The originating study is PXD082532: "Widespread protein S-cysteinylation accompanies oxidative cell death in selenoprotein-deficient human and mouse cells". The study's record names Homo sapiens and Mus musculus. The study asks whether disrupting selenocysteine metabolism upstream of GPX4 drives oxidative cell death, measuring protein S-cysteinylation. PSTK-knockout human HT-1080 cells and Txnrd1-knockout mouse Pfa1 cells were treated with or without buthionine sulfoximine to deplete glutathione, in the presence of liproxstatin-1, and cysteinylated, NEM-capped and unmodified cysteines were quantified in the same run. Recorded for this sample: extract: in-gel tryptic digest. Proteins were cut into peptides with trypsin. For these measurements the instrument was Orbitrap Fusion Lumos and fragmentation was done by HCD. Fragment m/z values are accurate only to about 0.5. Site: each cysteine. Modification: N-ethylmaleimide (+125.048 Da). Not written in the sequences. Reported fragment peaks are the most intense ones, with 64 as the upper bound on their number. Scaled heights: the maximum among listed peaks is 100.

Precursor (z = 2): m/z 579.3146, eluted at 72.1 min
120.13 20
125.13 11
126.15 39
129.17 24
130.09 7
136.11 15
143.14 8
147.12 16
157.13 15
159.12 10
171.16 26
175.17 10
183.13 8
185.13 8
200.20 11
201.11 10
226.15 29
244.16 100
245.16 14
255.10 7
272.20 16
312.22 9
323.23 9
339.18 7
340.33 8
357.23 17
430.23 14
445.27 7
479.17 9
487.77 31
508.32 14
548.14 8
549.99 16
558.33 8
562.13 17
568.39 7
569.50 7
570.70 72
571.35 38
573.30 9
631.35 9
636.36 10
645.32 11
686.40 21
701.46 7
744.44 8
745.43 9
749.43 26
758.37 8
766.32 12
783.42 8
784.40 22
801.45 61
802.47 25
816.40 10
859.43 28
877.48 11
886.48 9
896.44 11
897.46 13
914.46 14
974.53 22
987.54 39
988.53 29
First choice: [Acetyl]-KWDLSELPK [0.90]
PTMs: acetylation on the N-terminus | Chemical formula: C54H84N12O16 | Theoretical neutral mass: 1156.6128 Da | Precursor error: +1.6 ppm | Matched intensity: 51% | Bonds covered: 6 of 8 | Precursor neutral mass: 1156.615 Da | Residues whose order the peaks leave open: S5-L7
What each peak is: 147.12: y1; 244.16: y2; 573.30: y5; 686.40: y6; 801.45: y7; 987.54: y8; 171.16: b1; 914.46: b7; 129.17: y1-H2O; 226.15: y2-H2O; 339.18: b2-H2O; 568.39: b4-NH3; 896.44: b7-H2O; 897.46: b7-NH3; 143.14: a1; 886.48: a7; 357.23: b2 or y3; 783.42: b6-H2O or y7-H2O; 784.40: b6-NH3 or y7-NH3; 570.70: precursor-H2O(2+); 159.12: imm. W; 802.47: y7 M+1; 988.53: y8 M+1